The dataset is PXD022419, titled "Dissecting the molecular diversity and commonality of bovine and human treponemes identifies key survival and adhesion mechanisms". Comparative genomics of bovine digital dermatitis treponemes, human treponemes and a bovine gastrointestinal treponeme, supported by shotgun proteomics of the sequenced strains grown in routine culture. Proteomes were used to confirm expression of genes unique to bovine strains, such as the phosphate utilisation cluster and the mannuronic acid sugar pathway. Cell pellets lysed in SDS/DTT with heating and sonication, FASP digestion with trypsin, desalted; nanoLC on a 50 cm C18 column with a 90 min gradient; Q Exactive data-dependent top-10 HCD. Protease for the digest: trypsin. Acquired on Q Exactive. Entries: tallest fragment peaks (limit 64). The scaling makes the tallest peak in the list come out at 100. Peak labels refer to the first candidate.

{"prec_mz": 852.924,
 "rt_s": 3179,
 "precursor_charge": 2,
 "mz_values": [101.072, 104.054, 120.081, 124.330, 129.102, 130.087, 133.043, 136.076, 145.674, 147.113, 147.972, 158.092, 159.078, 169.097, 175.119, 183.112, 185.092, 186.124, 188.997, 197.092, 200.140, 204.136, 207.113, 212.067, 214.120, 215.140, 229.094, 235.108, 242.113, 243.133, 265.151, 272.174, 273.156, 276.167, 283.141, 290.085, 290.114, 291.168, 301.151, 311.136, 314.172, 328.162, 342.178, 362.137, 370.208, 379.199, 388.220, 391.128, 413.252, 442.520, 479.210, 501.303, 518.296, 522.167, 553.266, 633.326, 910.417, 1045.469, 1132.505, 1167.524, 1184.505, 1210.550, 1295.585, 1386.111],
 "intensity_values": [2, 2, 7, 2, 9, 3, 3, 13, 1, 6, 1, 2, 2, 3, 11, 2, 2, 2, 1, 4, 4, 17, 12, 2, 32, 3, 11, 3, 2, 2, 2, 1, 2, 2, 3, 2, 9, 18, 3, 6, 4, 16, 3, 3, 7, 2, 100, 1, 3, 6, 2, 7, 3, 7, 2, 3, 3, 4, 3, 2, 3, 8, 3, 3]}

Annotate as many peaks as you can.
y1 (147.11), y2 (204.14), y3 (291.17), y4 (388.22), y5 (501.30), b2 (214.12), b3 (328.16), y1-H2O (129.10), y1-NH3 (130.09), y3-H2O (273.16), y4-H2O (370.21), b2-NH3 (197.09), b3-NH3 (311.14), b5-NH3 (553.27), a2 (186.12), int. PS (185.09), int. LE-CO (215.14), int. NN (229.09), int. PSG (242.11), int. LE (243.13), int. NNL (342.18), int. TEM (362.14), int. EC[+57.0215]T (391.13), int. C[+57.0215]TEM (522.17), immonium M (104.05), immonium C(cam) (133.04)

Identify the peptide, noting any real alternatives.
  VNNLEC[+57.0215]TEMLIPSGK, 99%

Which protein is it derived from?
Uncharacterized protein (HMPREF9195_00725, A0AA87NMU0, Treponema medium), residues 96 to 110.

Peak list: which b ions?
b2 and b3.